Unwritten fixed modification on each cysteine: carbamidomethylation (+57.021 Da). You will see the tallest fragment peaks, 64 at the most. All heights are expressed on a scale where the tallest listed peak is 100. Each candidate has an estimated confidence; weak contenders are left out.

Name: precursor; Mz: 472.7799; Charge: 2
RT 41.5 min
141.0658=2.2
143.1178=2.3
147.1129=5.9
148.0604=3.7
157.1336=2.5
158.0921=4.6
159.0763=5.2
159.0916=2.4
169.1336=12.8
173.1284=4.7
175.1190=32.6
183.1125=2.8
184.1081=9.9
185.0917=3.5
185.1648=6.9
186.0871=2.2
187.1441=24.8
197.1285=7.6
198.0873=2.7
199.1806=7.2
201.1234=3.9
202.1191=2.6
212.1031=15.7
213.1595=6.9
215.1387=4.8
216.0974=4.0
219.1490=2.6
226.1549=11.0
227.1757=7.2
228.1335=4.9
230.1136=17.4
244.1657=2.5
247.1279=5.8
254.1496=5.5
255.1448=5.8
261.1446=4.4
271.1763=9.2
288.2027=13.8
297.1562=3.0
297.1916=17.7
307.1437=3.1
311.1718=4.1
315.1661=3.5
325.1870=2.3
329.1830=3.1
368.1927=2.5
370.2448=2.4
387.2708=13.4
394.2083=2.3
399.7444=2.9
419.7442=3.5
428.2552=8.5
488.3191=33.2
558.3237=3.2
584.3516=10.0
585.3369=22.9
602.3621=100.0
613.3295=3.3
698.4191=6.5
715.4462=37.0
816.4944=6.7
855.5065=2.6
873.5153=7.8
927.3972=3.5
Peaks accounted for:
175.1190  y1 +R
288.2027  y2 +L
387.2708  y3 +V
488.3191  y4 +T
602.3621  y5 +N
715.4462  y6 +L
816.4944  y7 +T
873.5153  y8 +G
230.1136  b3 +AGT
158.0921  y1-NH3
271.1763  y2-NH3
370.2448  y3-NH3
584.3516  y5-H2O
585.3369  y5-NH3
698.4191  y6-NH3
399.7444  y7-H2O++
855.5065  y8-H2O
428.2552  y8-H2O++
212.1031  b3-H2O
325.1870  b4-H2O
202.1191  a3
141.0658  internal GT-H2O
159.0763  internal GT
173.1284  internal TV-CO
183.1125  internal TV-H2O
185.1648  internal VL-CO
187.1441  internal TL-CO
197.1285  internal TL-H2O
198.0873  internal NT-H2O
201.1234  internal TV
213.1595  internal VL
215.1387  internal TL
216.0974  internal NT
228.1335  internal LN
297.1562  internal NTV-H2O
311.1718  internal TLN-H2O
315.1661  internal NTV
329.1830  internal TLN
Proposed sequence: AGTLNTVLR - secure, 99%
Modifications: none | Molecular formula: C40H73N13O13 | Mass error: +0.2 ppm | Matched intensity: 77% | Backbone bonds with an ion: 8 of 8 | Observed mass: 943.545 Da | Peptide ends: one end was not made by the enzyme

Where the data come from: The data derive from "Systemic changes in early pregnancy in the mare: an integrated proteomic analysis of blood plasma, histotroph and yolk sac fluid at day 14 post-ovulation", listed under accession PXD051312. Derived from Equus caballus. The sample was digested using trypsin. Note that fragmentation was by HCD.